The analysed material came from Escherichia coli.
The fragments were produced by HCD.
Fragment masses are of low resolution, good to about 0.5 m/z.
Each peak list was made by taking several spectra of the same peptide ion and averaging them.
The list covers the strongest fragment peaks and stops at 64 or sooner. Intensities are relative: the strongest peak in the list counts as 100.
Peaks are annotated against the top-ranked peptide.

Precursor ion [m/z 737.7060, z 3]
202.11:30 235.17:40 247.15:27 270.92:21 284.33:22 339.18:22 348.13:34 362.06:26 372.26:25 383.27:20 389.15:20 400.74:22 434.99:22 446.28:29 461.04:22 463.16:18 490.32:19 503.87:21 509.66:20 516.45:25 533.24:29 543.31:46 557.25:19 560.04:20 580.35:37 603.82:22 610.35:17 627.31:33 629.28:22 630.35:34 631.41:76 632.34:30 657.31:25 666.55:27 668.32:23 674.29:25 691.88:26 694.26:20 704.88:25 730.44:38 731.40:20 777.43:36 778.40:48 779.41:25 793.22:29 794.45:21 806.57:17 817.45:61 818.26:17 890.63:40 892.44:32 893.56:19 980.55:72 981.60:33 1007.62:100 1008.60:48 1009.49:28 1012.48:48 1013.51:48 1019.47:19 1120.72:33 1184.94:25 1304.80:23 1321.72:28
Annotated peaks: 543.31 -> y5; 630.35 -> y6 +S; 777.43 -> y7 +F; 892.44 -> y8 +D; 1007.62 -> y9 +D; 1120.72 -> y10 +I; 1321.72 -> y12 +SN; 235.17 -> b2 +SM[+15.9949]; 348.13 -> b3 +I; 631.41 -> b6 +SPV; 730.44 -> b7 +V; 890.63 -> b8 +C[+57.0215]; 632.34 -> b6 13C; 731.40 -> b7 13C; 893.56 -> y8 13C; 1008.60 -> y9 13C
Best hit: SM[+15.9949]ISPVVC[+57.0215]SNIDDFSGLIIK [0.99]
PTMs: oxidation on M2 and carbamidomethylation on C8 | Formula: C96H159N23O32S2 | Monoisotopic mass: 2210.0963 Da | Share of listed intensity explained: 34% | Protein match: PTS system N-acetylglucosamine-specific EIICBA component (nagE, P09323) | Protein positions: 612-631 | Order not shown by the fragments: S1-M2, S4-V6, S9-N10, G16-K20